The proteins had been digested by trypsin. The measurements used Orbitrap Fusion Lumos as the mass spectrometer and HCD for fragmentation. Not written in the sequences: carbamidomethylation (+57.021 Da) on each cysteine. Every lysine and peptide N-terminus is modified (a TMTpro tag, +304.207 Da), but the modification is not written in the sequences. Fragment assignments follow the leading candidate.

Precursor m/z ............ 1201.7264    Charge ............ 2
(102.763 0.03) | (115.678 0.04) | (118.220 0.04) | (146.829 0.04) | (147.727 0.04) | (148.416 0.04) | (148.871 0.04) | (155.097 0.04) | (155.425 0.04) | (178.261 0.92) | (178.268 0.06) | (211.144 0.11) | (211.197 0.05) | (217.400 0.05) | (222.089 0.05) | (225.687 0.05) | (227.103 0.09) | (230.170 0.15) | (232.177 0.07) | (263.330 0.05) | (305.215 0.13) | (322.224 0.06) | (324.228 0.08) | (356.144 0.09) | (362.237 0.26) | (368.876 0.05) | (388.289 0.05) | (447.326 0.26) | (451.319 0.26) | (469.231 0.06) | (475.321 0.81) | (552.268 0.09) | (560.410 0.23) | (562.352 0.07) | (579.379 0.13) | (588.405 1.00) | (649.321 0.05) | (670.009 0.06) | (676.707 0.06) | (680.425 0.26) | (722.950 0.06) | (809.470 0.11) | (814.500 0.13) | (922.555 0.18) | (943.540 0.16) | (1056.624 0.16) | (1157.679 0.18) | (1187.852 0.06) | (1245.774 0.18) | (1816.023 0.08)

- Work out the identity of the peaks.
  int(LP) (211.14) | int(PE) (227.10) | tag ion (305.22) | int(LLP) (324.23) | int(PEE) (356.14) | b1 (362.24) | a2 (447.33) | y1 (451.32) | int(LPEE) (469.23) | b2 (475.32) | a3 (560.41) | y2-NH3 (562.35) | y2 (579.38) | b3 (588.41) | y3 (680.43) | y4 (809.47) | b5 (814.50) | y5 (922.56) | b6 (943.54) | b7 (1056.62) | b8 (1157.68) | y8 (1245.77)

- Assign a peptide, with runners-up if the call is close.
  GLLPEELTPLILETQK
How sure: very strong

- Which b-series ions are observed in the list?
  b1, b2, b3, b5, b6, b7 and b8.